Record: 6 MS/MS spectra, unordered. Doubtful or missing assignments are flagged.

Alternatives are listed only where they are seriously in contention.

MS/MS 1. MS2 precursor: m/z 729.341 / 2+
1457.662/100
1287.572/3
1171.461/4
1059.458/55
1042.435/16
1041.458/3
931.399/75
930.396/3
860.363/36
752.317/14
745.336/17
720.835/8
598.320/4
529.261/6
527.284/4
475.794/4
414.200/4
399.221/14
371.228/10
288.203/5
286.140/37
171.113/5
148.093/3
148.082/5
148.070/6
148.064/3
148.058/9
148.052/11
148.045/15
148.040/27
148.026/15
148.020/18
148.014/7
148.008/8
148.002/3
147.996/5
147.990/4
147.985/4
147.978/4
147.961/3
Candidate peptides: {"LGDLQADSEESQR(+10.01)": 0.99}
Molecular formula: C51[13C]6H94N14[15N]4O26; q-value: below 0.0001; Protein match: Unconventional myosin-XVIIIa (MYO18A, Q92614); Neutral mass: 1456.667 Da
Assigned peaks: 171.113: b2+ | 286.140: b3+ | 371.228: a4+ | 399.221: b4+ | 414.200: int(GDLQ) | 527.284: b5+ | 529.261: y4+ | 598.320: b6+ | 720.835: precursor-NH3++ | 745.336: y6+ | 860.363: y7+ | 931.399: y8+ | 1042.435: y9-NH3+ | 1059.458: y9+ | 1287.572: y11+

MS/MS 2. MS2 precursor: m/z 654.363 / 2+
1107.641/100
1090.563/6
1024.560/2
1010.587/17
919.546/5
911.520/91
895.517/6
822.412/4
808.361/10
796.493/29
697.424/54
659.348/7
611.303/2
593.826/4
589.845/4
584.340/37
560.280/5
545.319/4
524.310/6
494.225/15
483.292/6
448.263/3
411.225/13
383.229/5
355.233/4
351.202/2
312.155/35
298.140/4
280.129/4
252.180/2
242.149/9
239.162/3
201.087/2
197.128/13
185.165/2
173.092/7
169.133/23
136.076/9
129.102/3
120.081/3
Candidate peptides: {"EAPVDVLTQIGR(+10.01)": 0.99}
Molecular formula: C50[13C]6H96N12[15N]4O19; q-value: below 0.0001; Protein match: Voltage-gated monoatomic cation channel TMEM109 (TMEM109, Q9BVC6); Neutral mass: 1306.711 Da
Assigned peaks: 169.133: int(PV-CO) | 173.092: a2+ | 197.128: int(PV) | 201.087: b2+ | 242.149: y2+ | 280.129: b3-H2O+ | 298.140: b3+ | 312.155: int(PVD) | 355.233: y3+ | 411.225: int(PVDV) | 483.292: y4+ | 494.225: b5-H2O+ | 524.310: int(PVDVL) | 545.319: y10-H2O++ | 584.340: y5+ | 589.845: y11++ | 611.303: b6+ | 697.424: y6+ | 796.493: y7+ | 911.520: y8+ | 1010.587: y9+ | 1107.641: y10+

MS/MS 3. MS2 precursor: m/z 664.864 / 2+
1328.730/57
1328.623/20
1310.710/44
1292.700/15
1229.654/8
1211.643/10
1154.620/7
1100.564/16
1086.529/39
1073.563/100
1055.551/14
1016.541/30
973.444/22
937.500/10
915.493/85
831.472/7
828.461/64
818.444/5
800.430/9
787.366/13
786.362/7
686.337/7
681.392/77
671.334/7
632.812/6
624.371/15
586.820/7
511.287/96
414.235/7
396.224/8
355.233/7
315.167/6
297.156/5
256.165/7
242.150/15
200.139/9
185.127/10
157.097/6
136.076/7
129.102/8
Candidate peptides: {"VGVGTSFGLPQTR(+10.01)": 0.99}
Molecular formula: C52[13C]6H95N13[15N]4O18; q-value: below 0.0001; Protein match: Lipopolysaccharide-responsive and beige-like anchor protein (LRBA, P50851); Neutral mass: 1327.713 Da
Assigned peaks: 129.102: a2+ | 157.097: b2+ | 185.127: y1+ | 256.165: b3+ | 315.167: int(GVGT) | 396.224: b5-H2O+ | 414.235: b5+ | 511.287: y4+ | 586.820: y11++ | 624.371: y5+ | 681.392: y6+ | 800.430: b9-H2O+ | 818.444: b9+ | 828.461: y7+ | 915.493: b10+ | 1016.541: y9+ | 1055.551: y10-H2O+ | 1073.563: y10+ | 1154.620: y11-H2O+ | 1211.643: y12-H2O+ | 1229.654: y12+ | 1328.730: precursor+

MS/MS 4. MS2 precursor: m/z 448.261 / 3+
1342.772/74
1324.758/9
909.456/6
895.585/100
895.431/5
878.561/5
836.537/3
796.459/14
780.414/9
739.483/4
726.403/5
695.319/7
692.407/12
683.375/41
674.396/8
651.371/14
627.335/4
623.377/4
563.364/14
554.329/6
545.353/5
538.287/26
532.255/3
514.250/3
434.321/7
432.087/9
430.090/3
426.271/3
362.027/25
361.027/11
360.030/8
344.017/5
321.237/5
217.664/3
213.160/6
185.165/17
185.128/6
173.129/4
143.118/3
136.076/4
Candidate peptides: {"LR(+10.01)EEIEELK(+8.01)R(+10.01)": 0.99}
Molecular formula: C38[13C]18H99N7[15N]10O19; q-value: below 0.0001; Protein match: General vesicular transport factor p115 (USO1, O60763); Neutral mass: 1341.761 Da
Assigned peaks: 185.128: y1+ | 217.664: y3++ | 321.237: y2+ | 434.321: y3+ | 538.287: b4+ | 545.353: y4-H2O+ | 563.364: y4+ | 623.377: a5+ | 651.371: b5+ | 674.396: y5-H2O+ | 692.407: y5+ | 780.414: b6+ | 909.456: b7+ | 1342.772: precursor+

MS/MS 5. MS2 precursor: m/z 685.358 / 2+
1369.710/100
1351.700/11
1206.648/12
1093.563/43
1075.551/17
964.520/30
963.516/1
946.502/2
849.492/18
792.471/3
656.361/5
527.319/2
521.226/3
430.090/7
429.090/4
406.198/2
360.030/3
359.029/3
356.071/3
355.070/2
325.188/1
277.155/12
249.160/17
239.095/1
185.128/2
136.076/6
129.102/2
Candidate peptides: {"YIAK(+8.01)QESVEER(+10.01)": 0.30}
Neutral mass: 1368.701 Da
Assigned peaks: 136.076: immonium Y | 185.128: y1+ | 249.160: a2+ | 277.155: b2+ | 1075.551: y9-H2O+ | 1093.563: y9+ | 1206.648: y10+ | 1369.710: precursor+

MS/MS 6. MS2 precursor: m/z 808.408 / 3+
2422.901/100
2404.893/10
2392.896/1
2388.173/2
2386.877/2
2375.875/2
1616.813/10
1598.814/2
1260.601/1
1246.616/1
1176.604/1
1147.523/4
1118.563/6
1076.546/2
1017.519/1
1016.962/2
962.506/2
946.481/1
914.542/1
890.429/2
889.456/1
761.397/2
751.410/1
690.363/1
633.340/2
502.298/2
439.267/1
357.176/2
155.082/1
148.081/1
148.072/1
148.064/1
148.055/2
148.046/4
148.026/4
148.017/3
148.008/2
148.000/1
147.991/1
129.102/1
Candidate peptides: {"GPVK(+57.02)PTGGPGGGGTQTQQQMNQLK": 0.20, "(+57.02)-GPVKPTGGPGGGGTQTQQQMNQLK": 0.15}
Neutral mass: 2422.202 Da
Assigned peaks (top candidate): 129.102: y1-H2O+ | 155.082: b2+ | 439.267: b4+ | 502.298: y4+ | 633.340: y5+ | 751.410: b8+ | 761.397: y6+ | 889.456: y7+ | 962.506: b11+ | 1017.519: y8+ | 1076.546: b13+ | 1118.563: y9+ | 1246.616: y10+

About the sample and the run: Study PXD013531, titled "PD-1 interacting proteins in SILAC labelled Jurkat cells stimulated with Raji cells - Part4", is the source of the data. Species sampled: Homo sapiens. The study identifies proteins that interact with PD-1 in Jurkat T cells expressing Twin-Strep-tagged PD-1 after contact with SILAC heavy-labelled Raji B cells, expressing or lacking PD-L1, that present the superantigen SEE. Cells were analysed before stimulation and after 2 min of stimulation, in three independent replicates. enzyme=trypsin. The spectra were recorded on Orbitrap Fusion Lumos. The peak lists were processed by MaxQuant, which moves fragments of known charge to their 1+ m/z.